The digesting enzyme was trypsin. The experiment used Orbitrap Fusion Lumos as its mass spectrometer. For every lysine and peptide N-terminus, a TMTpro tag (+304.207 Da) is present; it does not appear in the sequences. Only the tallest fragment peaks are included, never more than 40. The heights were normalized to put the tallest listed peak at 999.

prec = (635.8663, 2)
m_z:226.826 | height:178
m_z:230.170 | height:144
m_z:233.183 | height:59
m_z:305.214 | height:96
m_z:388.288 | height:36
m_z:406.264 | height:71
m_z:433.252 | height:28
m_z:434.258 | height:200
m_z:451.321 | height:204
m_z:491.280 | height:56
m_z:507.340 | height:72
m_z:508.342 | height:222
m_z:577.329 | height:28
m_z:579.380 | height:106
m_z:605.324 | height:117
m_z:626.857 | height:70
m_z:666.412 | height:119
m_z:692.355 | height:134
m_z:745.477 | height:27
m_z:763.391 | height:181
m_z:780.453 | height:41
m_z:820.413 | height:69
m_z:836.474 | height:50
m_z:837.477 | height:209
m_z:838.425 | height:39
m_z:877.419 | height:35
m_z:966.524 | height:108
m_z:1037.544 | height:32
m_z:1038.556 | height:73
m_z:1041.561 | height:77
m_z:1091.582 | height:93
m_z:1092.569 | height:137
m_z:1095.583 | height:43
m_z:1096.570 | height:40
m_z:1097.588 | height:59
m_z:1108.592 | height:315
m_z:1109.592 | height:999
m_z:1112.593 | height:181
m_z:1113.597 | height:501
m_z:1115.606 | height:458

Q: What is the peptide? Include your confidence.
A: EGNSAGK (0.99)

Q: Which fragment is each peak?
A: 451.321 y1, 508.342 y2, 579.380 y3, 666.412 y4, 780.453 y5, 837.477 y6, 434.258 b1, 491.280 b2, 605.324 b3, 692.355 b4, 763.391 b5, 820.413 b6, 406.264 a1, 577.329 a3, 626.857 prec-H2O++, 305.214 intact tag

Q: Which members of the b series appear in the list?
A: b1, b2, b3, b4, b5 and b6.

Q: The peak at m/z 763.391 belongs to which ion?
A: Assignment for m/z 763.391: b5, i.e. the first 5 residues (EGNSA), charge 1+.